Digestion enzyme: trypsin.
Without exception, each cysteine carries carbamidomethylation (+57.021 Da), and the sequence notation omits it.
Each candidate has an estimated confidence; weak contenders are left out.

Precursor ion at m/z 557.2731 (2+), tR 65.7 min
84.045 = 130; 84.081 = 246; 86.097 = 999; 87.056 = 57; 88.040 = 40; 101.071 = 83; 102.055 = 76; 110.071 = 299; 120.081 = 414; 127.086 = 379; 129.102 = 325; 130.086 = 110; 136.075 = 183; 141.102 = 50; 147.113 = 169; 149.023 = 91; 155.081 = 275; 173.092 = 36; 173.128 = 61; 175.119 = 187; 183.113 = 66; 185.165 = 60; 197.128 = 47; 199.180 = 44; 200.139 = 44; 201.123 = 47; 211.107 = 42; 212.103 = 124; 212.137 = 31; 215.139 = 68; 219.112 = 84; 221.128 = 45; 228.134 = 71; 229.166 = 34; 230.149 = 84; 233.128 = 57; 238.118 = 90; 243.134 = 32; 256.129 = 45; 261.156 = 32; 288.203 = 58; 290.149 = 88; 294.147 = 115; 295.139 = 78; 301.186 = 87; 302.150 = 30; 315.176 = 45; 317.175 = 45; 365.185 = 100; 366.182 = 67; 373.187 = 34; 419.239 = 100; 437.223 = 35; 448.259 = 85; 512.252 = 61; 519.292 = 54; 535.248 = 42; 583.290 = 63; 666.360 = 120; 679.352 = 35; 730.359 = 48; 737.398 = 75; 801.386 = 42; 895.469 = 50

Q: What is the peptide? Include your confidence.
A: GPGTAFAFAM[Oxidation]K [very strong, 99%]

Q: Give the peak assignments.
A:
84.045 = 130 unassigned; 84.081 = 246 imm. K-NH3; 86.097 = 999 unassigned; 87.056 = 57 unassigned; 88.040 = 40 unassigned; 101.071 = 83 unassigned; 102.055 = 76 unassigned; 110.071 = 299 unassigned; 120.081 = 414 imm. F; 127.086 = 379 a2; 129.102 = 325 y1-H2O; 130.086 = 110 y1-NH3; 136.075 = 183 unassigned; 141.102 = 50 unassigned; 147.113 = 169 y1; 149.023 = 91 unassigned; 155.081 = 275 b2; 173.092 = 36 unassigned; 173.128 = 61 unassigned; 175.119 = 187 unassigned; 183.113 = 66 unassigned; 185.165 = 60 unassigned; 197.128 = 47 unassigned; 199.180 = 44 unassigned; 200.139 = 44 unassigned; 201.123 = 47 unassigned; 211.107 = 42 unassigned; 212.103 = 124 b3; 212.137 = 31 unassigned; 215.139 = 68 unassigned; 219.112 = 84 unassigned; 221.128 = 45 unassigned; 228.134 = 71 unassigned; 229.166 = 34 unassigned; 230.149 = 84 y2-CH4SO; 233.128 = 57 unassigned; 238.118 = 90 internal PGT-H2O; 243.134 = 32 unassigned; 256.129 = 45 internal PGT; 261.156 = 32 unassigned; 288.203 = 58 unassigned; 290.149 = 88 internal AFA; 294.147 = 115 y2; 295.139 = 78 b4-H2O; 301.186 = 87 y3-CH4SO; 302.150 = 30 unassigned; 315.176 = 45 unassigned; 317.175 = 45 unassigned; 365.185 = 100 y3; 366.182 = 67 internal FAF; 373.187 = 34 unassigned; 419.239 = 100 unassigned; 437.223 = 35 unassigned; 448.259 = 85 unassigned; 512.252 = 61 y4; 519.292 = 54 y5-CH4SO; 535.248 = 42 unassigned; 583.290 = 63 y5; 666.360 = 120 y6-CH4SO; 679.352 = 35 unassigned; 730.359 = 48 y6; 737.398 = 75 y7-CH4SO; 801.386 = 42 unassigned; 895.469 = 50 y9-CH4SO